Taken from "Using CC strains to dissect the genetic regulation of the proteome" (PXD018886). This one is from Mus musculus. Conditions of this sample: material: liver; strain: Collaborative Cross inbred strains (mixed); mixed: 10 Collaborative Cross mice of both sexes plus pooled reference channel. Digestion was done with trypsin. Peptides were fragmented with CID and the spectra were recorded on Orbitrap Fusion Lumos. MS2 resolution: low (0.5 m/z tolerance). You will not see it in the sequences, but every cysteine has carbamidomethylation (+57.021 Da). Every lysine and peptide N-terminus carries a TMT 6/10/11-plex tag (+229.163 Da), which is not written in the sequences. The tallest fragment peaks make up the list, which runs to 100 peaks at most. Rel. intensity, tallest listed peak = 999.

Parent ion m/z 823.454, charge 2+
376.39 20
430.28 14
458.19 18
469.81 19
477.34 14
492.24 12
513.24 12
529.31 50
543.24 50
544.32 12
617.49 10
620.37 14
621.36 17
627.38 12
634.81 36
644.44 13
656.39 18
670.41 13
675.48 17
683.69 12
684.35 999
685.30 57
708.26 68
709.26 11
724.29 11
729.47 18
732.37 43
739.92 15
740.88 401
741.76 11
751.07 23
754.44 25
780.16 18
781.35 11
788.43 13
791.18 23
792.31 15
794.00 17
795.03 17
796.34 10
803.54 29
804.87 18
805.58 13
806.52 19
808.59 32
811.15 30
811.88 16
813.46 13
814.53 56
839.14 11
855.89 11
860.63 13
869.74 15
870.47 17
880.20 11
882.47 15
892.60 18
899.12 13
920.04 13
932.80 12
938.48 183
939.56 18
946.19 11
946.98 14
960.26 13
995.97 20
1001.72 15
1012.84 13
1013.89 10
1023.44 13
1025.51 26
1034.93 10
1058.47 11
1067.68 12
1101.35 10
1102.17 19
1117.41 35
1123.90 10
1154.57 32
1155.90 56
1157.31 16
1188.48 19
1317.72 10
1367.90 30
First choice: VEAPQALSENVLF (0.99)
Mods: only the fixed ones; Molecular formula: C72[13C]4H121N16[15N]O23; Monoisotopic mass: 1644.8926 Da; Share of listed intensity explained: 18%; Protein: Adenosine kinase (Adk, P55264); Organism: Mus musculus; Cleavage: one end was not made by the enzyme; Order taken from the database: V1-A3, P4-Q5, A6-L7, N10-V11, L12-F13
Explained peaks: 938.48 is b7 | 708.26 is y6 | 814.53 is precursor-H2O²⁺ | 529.31 is b3 | 1117.41 is y10 | 1154.57 is b9 | 1367.90 is b11 | 803.54 is y7-H2O | 1025.51 is b8 | 754.44 is b5 | 939.56 is b7 M+1 | 709.26 is y6 M+1